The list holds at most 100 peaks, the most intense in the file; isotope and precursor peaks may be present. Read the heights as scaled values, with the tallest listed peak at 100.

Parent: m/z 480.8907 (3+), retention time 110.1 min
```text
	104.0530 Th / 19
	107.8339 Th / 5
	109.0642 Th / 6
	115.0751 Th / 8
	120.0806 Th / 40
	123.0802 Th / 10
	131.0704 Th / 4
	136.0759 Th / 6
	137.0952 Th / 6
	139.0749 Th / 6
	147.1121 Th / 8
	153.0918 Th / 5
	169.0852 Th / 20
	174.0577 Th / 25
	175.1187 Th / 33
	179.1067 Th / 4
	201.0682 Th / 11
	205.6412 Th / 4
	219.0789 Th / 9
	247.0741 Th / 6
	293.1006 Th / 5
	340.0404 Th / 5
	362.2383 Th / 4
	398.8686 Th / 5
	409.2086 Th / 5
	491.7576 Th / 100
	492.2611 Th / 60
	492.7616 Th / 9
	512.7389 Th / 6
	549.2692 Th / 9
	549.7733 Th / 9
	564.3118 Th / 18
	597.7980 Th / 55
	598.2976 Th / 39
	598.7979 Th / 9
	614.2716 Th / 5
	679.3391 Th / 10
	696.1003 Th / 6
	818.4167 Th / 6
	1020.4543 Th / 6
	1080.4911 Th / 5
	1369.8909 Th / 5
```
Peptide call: MDPDFRDFLER
Match confidence: 99%
PTMs: none
Elemental formula: C63H93N17O20S
Precursor error: -0.1 ppm
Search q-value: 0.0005
Stretches of unproven order: M1-D2, F5-R6, F8-E10
Assignments: 104.0530: imm M, 120.0806: imm F, 175.1187: y1, 219.0789: a2, 247.0741: b2, 398.8686: y9³⁺, 491.7576: y7²⁺, 492.2611: y7²⁺ isotope, 492.7616: y7²⁺ 2nd isotope, 549.2692: y8²⁺, 549.7733: y8²⁺ isotope, 564.3118: y4, 597.7980: y9²⁺, 598.2976: y9²⁺ isotope, 598.7979: y9²⁺ 2nd isotope, 679.3391: y5, 818.4167: y6-NH3

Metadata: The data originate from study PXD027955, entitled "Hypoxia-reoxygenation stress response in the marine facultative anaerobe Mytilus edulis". Organism(s): Mytilus edulis. Recorded for this sample: material: digestive gland mitochondria; extract: phosphoprotein enrichment; treatment: normoxic control. The peptides result from digestion with trypsin. Spectrometer: Q Exactive.